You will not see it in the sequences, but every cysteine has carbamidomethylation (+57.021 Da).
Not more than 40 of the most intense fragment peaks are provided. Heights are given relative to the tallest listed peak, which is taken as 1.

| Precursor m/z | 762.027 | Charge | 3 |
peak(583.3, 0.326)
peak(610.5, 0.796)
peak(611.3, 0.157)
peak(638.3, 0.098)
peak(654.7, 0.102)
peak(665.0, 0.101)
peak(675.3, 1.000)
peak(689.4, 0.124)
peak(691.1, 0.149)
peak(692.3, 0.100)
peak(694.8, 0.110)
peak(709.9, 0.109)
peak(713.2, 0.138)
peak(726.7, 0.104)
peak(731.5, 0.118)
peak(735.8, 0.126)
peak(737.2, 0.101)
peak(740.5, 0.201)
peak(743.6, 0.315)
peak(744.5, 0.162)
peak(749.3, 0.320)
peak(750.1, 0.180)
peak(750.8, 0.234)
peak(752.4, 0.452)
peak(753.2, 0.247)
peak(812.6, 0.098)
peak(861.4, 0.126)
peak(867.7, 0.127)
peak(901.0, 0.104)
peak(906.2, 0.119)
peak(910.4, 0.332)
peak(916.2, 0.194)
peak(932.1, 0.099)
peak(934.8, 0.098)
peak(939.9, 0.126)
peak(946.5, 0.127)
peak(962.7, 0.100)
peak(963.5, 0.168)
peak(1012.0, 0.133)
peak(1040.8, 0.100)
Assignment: GAAHSMDYIIDTVSAPHDLDR (confidence 90%)
Elemental formula: C97H150N28O34S | Theoretical neutral mass: 2283.0590 Da | Explained intensity: 19% | Protein: Enoyl reductase (ER) domain-containing protein (KP509_21G021600, A0A8T2S9B9)
What each peak is: 752.4 y6 | 910.4 y8 | 753.2 y6+i | 946.5 b9 | 731.5 b14^2 | 726.7 y13^2 | 638.3 b12^2 or y5-NH3

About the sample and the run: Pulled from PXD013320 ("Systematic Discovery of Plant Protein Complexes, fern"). The analysed material came from Ceratopteris richardii. Experimental condition: run type: fraction series; material: frond extract; extract: native extract, size exclusion chromatography. The proteins underwent trypsin digestion. Which instrument? Orbitrap Fusion. Expect fragment mass errors of up to 0.5 m/z.